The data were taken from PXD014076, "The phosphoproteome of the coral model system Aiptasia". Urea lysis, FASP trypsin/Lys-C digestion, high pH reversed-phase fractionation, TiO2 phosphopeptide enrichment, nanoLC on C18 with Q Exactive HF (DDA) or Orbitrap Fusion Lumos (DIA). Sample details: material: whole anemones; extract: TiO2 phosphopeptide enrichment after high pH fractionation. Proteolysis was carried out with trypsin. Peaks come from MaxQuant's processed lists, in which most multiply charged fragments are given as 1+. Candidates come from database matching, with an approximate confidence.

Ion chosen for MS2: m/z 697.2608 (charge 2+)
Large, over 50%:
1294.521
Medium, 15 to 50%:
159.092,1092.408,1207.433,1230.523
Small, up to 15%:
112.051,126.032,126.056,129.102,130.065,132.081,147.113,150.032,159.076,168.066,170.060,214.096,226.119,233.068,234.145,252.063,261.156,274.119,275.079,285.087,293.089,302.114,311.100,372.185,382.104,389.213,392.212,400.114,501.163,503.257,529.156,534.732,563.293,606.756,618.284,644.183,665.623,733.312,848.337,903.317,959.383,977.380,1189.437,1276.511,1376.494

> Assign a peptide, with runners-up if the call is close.
WDDEDDDNQNK
Match confidence: 99%

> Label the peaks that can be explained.
- 129.102: y1-H2O
- 147.113: y1
- 159.092: immonium W
- 261.156: y2
- 274.119: a2
- 302.114: b2
- 372.185: y3-NH3
- 389.213: y3
- 503.257: y4
- 618.284: y5
- 733.312: y6
- 848.337: y7
- 977.380: y8
- 1092.408: y9
- 1207.433: y10

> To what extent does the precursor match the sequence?
That is an error of +0.3 ppm, since the calculated m/z is 697.2606.

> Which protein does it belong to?
MACPF domain-containing protein (A0A913XZX3), residues 494 to 504; it is shared, with other genes numbering 1.